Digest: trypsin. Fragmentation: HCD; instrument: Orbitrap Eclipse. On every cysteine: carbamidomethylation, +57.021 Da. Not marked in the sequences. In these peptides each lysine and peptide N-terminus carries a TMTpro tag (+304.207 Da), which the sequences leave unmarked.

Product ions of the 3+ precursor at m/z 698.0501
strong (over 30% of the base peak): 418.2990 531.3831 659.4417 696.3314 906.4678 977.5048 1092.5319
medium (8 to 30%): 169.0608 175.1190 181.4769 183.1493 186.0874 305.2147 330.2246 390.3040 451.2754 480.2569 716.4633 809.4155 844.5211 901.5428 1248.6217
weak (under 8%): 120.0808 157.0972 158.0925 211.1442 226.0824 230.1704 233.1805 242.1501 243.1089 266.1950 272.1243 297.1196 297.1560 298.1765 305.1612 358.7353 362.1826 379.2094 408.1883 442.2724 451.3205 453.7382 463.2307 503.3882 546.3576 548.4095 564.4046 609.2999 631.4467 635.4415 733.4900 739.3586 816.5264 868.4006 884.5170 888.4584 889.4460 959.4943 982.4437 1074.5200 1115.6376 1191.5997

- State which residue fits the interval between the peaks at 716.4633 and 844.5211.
  The gap is 128.0578, which matches glutamine (Q), residue mass 128.0586.

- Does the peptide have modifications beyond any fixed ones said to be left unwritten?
  The answer is no.

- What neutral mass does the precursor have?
  2091.128 Da, calculated as (m/z − 1.00728) × 3.

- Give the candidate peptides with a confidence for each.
  IIQGQGVDAPLSETGFR (firm)

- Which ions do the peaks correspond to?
  418.2990 (b1+), 531.3831 (b2+), 906.4678 (y8+), 659.4417 (b3+), 977.5048 (y9+), 1092.5319 (y10+), 696.3314 (y6+), 390.3040 (a1+), 901.5428 (b6+), 480.2569 (y4+), 716.4633 (b4+), 186.0874 (int(QG)), 809.4155 (y7+), 183.1493 (int(PL-CO)), 305.2147 (whole tag), 175.1190 (y1+), 844.5211 (b5+), 1248.6217 (y12+), 211.1442 (int(PL)), 243.1089 (int(GQG)), 609.2999 (y5+), 272.1243 (int(GVD)), 298.1765 (int(PLS)), 889.4460 (y8-NH3+), 631.4467 (a3+), 463.2307 (y4-NH3+), 158.0925 (y1-NH3+), 157.0972 (int(GV)), 503.3882 (a2+), 884.5170 (b6-NH3+), 120.0808 (imm(F)), 379.2094 (y3+), 816.5264 (a5+), 888.4584 (y8-H2O+), 1115.6376 (b8+), 242.1501 (int(IQ)), 362.1826 (y3-NH3+), 1191.5997 (y11+), 453.7382 (y8++), 1074.5200 (y10-H2O+), 959.4943 (y9-H2O+), 305.1612 (y2-NH3+)

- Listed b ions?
  b1, b2, b3, b4, b5, b6 and b8.